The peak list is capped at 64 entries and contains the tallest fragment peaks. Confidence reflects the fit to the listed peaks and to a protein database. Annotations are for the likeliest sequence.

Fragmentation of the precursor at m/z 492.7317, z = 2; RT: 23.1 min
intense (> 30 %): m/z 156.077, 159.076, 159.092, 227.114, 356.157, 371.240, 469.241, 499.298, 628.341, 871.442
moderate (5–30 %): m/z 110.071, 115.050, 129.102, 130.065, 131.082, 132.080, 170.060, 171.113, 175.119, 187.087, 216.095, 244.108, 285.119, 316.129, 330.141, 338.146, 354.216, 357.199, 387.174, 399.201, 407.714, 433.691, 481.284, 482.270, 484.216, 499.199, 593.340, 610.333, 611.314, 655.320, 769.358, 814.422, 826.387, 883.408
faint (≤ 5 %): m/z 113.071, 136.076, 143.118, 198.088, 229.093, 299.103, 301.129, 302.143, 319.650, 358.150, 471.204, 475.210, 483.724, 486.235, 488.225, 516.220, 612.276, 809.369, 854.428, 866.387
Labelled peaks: 159.09: imm. W | 156.08: y1 | 469.24: y4 | 159.08: b2 | 227.11: y2 | 356.16: y3 | 655.32: y5 | 131.08: a2 | 883.41: y8 | 826.39: y7 | 484.22: precursor-NH3^2 | 110.07: imm. H | 338.15: y3-H2O | 216.10: b3 | 330.14: b4 | 433.69: y8-NH3^2 | 769.36: y6 | 115.05: internal GG | 229.09: internal GGN | 866.39: y8-NH3 | 358.15: internal GNW | 488.23: a5 | 301.13: internal NW | 198.09: b3-H2O | 612.28: b6-NH3 | 483.72: precursor-H2O^2 | 516.22: b5
ID: TGGNWLEAH
Conf.: almost certain
Modified residues: none
Explained intensity: 49%
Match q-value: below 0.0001
Source protein: DNA polymerase I (polA, B2UNN5)
Stretches of unproven order: none
Likely also present: LGWEQPVR, 2+, precursor 492.77. Ions: 171.11: b2 | 175.12: y1 | 371.24: y3 | 486.24: b4 | 499.30: y4 | 628.34: y5 | 814.42: y6 | 871.44: y7

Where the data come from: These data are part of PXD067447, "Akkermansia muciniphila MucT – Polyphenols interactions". Sampled organism(s): Akkermansia muciniphila ATCC BAA-835. Recorded for this sample: strain: MucT (ATCC BAA-835); material: cells; medium: basal medium; treatment: vehicle control; time: 21 h. The protein sample was treated with trypsin for digestion. Recorded with HCD fragmentation (instrument: Orbitrap Exploris 480).